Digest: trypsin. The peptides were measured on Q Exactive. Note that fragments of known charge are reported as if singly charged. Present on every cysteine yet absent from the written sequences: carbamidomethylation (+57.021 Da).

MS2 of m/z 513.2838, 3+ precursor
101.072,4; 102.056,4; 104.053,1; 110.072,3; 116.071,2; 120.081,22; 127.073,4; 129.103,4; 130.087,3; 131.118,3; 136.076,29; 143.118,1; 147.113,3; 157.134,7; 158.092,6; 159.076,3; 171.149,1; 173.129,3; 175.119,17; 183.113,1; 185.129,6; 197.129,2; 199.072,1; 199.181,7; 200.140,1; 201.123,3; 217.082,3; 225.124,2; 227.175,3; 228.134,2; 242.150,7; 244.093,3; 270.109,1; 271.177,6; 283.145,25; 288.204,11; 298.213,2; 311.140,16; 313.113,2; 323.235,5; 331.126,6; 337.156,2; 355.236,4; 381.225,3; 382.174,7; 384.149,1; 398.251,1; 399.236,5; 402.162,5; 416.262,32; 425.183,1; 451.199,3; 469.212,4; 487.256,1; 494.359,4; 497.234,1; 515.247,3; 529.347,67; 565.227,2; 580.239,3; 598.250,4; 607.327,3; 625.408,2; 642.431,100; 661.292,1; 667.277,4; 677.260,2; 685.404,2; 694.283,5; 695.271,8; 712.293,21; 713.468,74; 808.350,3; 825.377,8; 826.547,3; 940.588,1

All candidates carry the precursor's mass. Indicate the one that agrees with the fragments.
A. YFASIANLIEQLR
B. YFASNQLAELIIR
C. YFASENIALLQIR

C - YFASENIALLQIR. Count of matched b and y ions: 6 for A, 5 for B and 14 for C.

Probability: 0.99
Marked peaks: 175.119 y1, 288.204 y2, 416.262 y3, 529.347 y4, 642.431 y5, 713.468 y6, 826.547 y7, 940.588 y8, 311.140 b2, 382.174 b3, 469.212 b4, 598.250 b5, 712.293 b6, 825.377 b7, 158.092 y1-NH3, 271.177 y2-NH3, 398.251 y3-H2O, 399.236 y3-NH3, 625.408 y5-NH3, 451.199 b4-H2O, 580.239 b5-H2O, 694.283 b6-H2O, 695.271 b6-NH3, 808.350 b7-NH3, 283.145 a2, 157.134 int(IA-CO), 159.076 int(AS), 185.129 int(IA), 199.072 int(SE-H2O), 199.181 int(LL-CO), 200.140 int(NI-CO), 217.082 int(SE), 227.175 int(LL), 228.134 int(NI), 242.150 int(LQ), 244.093 int(EN), 298.213 int(IAL), 313.113 int(SEN-H2O), 331.126 int(SEN), 355.236 int(LLQ), 402.162 int(ASEN), 101.072 imm(Q), 102.056 imm(E), 120.081 imm(F), 136.076 imm(Y)